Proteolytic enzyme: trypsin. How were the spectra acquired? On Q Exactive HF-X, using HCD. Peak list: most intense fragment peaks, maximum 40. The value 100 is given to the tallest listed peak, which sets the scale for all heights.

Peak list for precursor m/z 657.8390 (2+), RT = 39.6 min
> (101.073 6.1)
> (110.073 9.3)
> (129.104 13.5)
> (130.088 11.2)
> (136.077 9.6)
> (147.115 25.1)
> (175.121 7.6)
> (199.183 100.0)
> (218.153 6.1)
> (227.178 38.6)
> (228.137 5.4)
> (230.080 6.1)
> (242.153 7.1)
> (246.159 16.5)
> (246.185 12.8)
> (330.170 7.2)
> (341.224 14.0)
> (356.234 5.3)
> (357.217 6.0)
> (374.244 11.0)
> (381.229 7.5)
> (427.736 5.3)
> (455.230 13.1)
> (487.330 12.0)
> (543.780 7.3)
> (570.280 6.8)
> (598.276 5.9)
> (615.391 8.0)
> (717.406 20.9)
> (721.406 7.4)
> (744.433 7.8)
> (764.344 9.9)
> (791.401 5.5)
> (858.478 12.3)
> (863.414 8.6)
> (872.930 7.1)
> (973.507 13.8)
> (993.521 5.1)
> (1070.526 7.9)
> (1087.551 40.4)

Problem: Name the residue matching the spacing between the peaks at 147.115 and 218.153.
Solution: The gap comes to 71.038. The residue that fits is alanine (A), residue mass 71.037.

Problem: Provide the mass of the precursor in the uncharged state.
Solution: Taking the proton mass 1.00728 off the m/z and then multiplying by 2 gives 1313.663 Da.

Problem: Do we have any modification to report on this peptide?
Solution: Nope.

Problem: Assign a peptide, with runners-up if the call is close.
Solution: LDTMHPSMLAAK
ID confidence: 0.99

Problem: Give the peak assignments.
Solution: 147.115 (y1), 218.153 (y2), 717.406 (y7), 427.736 (y8^2+), 543.780 (y10^2+), 330.170 (b3), 598.276 (b5), 129.104 (y1-18), 130.088 (y1-17), 764.344 (b7-18), 570.280 (a5), 110.073 (immonium H)
Probably mixed in: LLNDNEQLQVK [z=2] - 227.178 (b2), 246.185 (y2), 341.224 (b3), 374.244 (y3), 487.330 (y4), 615.391 (y5), 744.433 (y6), 858.478 (y7), 973.507 (y8), 1087.551 (y9)